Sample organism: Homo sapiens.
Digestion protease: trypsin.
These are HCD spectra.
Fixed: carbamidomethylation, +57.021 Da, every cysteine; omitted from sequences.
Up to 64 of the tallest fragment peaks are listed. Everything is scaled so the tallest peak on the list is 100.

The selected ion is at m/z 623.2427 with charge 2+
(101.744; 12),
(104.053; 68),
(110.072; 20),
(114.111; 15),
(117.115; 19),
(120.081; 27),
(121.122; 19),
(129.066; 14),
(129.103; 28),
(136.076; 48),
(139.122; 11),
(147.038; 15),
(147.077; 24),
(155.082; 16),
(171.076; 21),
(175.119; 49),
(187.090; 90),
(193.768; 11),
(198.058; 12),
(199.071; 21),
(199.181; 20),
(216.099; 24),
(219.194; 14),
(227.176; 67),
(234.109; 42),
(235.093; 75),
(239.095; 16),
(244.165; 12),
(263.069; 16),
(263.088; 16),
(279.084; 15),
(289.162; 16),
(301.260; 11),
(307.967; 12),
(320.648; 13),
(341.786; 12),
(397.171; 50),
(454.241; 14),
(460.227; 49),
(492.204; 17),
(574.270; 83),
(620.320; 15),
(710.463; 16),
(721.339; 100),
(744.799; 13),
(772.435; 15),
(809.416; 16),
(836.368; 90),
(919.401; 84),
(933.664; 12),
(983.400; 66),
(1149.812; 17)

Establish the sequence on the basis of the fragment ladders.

The precursor, m/z 623.2427 with charge state 2+, has neutral mass 1244.471 Da.

Series: y; read from: C-terminus; start: water plus a proton (19.018):
y1 175.119: +156.101 = R
y2 289.162: +114.043 = N
y4 460.227: +171.065 = a gap (could be G + N, in either order)
y5 574.270: +114.043 = N
y6 721.339: +147.069 = F
y7 836.368: +115.029 = D
y8 983.400: +147.032 = M(+15.99)
MH+ - last y ion: 262.08 = a gap (could be D + F, or D + M(+15.99), or M + M, in either order)

Partial sequence: [262.08]M(ox)DFN[171.065]NR.

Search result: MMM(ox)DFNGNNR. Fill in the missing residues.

The gap of 262.08 is MM, calculated 262.081.
The gap of 171.065 is GN, calculated 171.064.
Calculated mass 1244.474 Da; observed 1244.471 Da.

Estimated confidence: 0.99
What each peak is: 104.053 imm(M), 120.081 imm(F), 175.119 y1, 235.093 a2, 263.069 internal-M(ox)D, 263.088 b2, 279.084 internal-MM(ox), 289.162 y2, 460.227 y4, 492.204 y8++, 574.270 y5, 721.339 y6, 836.368 y7, 919.401 y8-CH4SO, 983.400 y8